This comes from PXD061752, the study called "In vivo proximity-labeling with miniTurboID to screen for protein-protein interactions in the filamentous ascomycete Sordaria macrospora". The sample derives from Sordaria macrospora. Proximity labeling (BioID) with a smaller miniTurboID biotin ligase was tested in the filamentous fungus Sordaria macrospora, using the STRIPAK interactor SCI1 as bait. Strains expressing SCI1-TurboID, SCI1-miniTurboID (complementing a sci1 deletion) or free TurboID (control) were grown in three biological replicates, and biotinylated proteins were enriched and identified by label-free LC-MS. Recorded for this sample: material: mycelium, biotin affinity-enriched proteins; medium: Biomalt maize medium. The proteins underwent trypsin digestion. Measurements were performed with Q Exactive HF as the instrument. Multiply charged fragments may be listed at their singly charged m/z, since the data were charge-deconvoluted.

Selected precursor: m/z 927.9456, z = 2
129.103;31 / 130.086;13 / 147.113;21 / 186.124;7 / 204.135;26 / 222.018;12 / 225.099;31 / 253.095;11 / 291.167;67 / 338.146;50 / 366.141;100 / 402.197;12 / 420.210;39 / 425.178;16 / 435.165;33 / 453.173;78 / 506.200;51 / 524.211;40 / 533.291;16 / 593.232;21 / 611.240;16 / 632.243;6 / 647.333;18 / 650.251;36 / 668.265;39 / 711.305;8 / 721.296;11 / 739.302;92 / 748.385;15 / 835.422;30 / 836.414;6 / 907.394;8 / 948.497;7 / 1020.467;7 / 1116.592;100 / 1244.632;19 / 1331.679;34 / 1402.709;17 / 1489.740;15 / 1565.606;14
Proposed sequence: [+42.0106]-ADHSASGAPALSTNIESGK
Reliability: 0.99
PTMs: acetylation on the N-terminus | Formula: C76H123N23O31 | Precursor error: +0.6 ppm | Share of listed intensity explained: 97% | Bonds covered: 15 of 18 | Protein: Plasma membrane ATPase (SMACR_02399, A0A8S8ZI81) | Protein positions: 2-20 | Precursor neutral mass: 1853.877 Da
Matched peaks:
- 129.103: y1-H2O
- 130.086: y1-NH3
- 147.113: y1
- 186.124: y2-H2O
- 204.135: y2
- 225.099: internal-HS
- 253.095: internal-DH
- 291.167: y3
- 338.146: a3
- 366.141: b3
- 402.197: y4-H2O
- 420.210: y4
- 425.178: a4
- 435.165: b4-H2O
- 453.173: b4
- 506.200: b5-H2O
- 524.211: b5
- 533.291: y5
- 593.232: b6-H2O
- 611.240: b6
- 647.333: y6
- 650.251: b7-H2O
- 668.265: b7
- 711.305: a8
- 721.296: b8-H2O
- 739.302: b8
- 748.385: y7
- 835.422: y8
- 907.394: b10
- 948.497: y9
- 1020.467: b11
- 1116.592: y11
- 1244.632: y13
- 1331.679: y14
- 1402.709: y15
- 1489.740: y16